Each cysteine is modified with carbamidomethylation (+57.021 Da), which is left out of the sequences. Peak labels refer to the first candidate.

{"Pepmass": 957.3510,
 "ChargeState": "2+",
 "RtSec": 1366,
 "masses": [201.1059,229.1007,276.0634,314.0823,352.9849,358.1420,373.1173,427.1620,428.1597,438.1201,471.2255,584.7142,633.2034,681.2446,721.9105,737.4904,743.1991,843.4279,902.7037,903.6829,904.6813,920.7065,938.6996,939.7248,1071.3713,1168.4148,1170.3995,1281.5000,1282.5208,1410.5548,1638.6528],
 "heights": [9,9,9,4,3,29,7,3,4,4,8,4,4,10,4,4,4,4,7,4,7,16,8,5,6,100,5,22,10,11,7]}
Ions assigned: int(PM-CO) = 201.1059, int(PM) = 229.1007, b2+ = 276.0634, int(PME) = 358.1420, b3+ = 373.1173, int(PMEL) = 471.2255, y9++ = 584.7142, b5+ = 633.2034, y5+ = 681.2446, y8+ = 1071.3713, y9+ = 1168.4148, y10+ = 1281.5000, y11+ = 1410.5548, y13+ = 1638.6528
Plausible peptides: {"DCPMELPCTEGCECR": "99%"}
PTMs: only the fixed ones | Matched intensity: 71% | Backbone bonds with an ion: 7 of 14 | Precursor neutral mass: 1912.687 Da | Residues the ladder does not order: D1-C2, C8-E10, G11-R15

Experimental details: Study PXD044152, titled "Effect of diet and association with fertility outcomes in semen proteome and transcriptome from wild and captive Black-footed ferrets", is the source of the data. Derived from Mustela nigripes. Sample conditions: material: semen (pooled by diet group); method: C18 nanoLC 60 min, Orbitrap Exploris 480, data-dependent acquisition. Proteins were subjected to digestion with trypsin.